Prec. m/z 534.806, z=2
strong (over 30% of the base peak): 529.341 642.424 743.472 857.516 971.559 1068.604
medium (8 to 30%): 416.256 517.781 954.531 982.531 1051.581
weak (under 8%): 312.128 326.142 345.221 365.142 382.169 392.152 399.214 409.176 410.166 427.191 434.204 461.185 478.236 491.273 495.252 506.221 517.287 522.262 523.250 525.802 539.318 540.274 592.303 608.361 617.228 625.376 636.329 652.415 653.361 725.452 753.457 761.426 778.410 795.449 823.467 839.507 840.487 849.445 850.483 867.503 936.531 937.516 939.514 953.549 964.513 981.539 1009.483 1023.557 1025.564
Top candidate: PNNTLIAAVR
Match confidence: 0.99
Formula: C46H81N15O14
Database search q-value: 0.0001
Protein match: Uncharacterized protein (PDIGIT_LOCUS1688, A0A9W4U5R1)
Protein's organism: Periconia digitata
Neutral mass: 1067.597 Da
Order taken from the database: A8-R10
Ion assignments: 345.221 = y3 | 416.256 = y4 | 529.341 = y5 | 642.424 = y6 | 743.472 = y7 | 857.516 = y8 | 971.559 = y9 | 326.142 = b3 | 427.191 = b4 | 540.274 = b5 | 653.361 = b6 | 725.452 = y7-H2O | 839.507 = y8-H2O | 840.487 = y8-NH3 | 953.549 = y9-H2O | 954.531 = y9-NH3 | 409.176 = b4-H2O | 410.166 = b4-NH3 | 522.262 = b5-H2O | 523.250 = b5-NH3 | 636.329 = b6-NH3 | 778.410 = b8-NH3 | 525.802 = precursor-H2O(2+) | 1068.604 = precursor

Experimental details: Taxonomy: Periconia digitata. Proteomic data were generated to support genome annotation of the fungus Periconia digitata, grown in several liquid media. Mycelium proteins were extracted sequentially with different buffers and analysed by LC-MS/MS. Experimental condition: strain: Y3 (CNCM I-4278); material: mycelium. Cleavage enzyme: trypsin. Acquired on timsTOF Pro.